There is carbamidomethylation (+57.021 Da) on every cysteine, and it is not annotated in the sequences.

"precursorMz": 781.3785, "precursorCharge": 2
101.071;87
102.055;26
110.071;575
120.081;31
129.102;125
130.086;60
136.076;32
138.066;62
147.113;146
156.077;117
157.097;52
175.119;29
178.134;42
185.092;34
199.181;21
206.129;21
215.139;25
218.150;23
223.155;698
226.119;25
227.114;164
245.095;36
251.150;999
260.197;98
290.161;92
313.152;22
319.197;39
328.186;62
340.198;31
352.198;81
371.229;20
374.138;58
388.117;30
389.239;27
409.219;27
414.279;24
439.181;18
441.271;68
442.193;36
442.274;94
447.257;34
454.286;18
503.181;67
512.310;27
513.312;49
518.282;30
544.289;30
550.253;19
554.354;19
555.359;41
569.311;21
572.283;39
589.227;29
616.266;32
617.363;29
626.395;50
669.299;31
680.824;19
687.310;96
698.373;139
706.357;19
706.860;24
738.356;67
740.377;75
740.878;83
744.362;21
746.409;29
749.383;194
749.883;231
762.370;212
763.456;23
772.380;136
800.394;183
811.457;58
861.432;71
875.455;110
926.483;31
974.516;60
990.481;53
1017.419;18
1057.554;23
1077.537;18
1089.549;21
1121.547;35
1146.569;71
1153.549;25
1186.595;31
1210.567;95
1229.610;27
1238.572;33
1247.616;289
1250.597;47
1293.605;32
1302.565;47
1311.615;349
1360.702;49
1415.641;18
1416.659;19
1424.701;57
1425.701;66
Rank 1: HLTGYDLPM[Oxidation]EELK - 99%
Modified residues: oxidation on M9; Elemental formula: C69H108N16O23S; Calculated monoisotopic mass: 1560.7494 Da; Precursor mass error: -4.4 ppm; Matched intensity: 72%; Bonds covered: 11 of 12; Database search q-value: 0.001; Order taken from the database: P8-M9
What each peak is:
Imm-E 102.055
Imm-H 110.071
y_1-H2O 129.102
y_1-NH3 130.086
Imm-Y 136.076
y_1 147.113
internal LT 215.139
a_2 223.155
internal PM[Oxidation] 245.095
b_2 251.150
y_2 260.197
b_3 352.198
y_3-H2O 371.229
internal PM[Oxidation]E 374.138
y_3 389.239
b_4 409.219
internal PM[Oxidation]EE 503.181
y_4 518.282
a_5 544.289
b_5 572.283
internal PM[Oxidation]EEL 616.266
b_6-H2O 669.299
b_6 687.310
y_6-CH4SO 698.373
y_6-H2O 744.362
p-CH4SO²⁺ 749.383
p-CH4SO²⁺ isotope 749.883
y_6 762.370
p-H2O²⁺ 772.380
b_7 800.394
y_7-CH4SO 811.457
y_7 875.455
y_8-CH4SO 926.483
y_8 990.481
y_9-CH4SO 1089.549
y_10-CH4SO 1146.569
y_9 1153.549
y_10 1210.567
b_11-CH4SO 1238.572
y_11-CH4SO 1247.616
y_11-H2O 1293.605
b_11 1302.565
y_11 1311.615
y_12-CH4SO 1360.702
b_12 1415.641
y_12 1424.701
y_12 isotope 1425.701

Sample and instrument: The digest was prepared with trypsin. Tandem mass spectra were obtained on Orbitrap Exploris 480 by means of HCD fragmentation.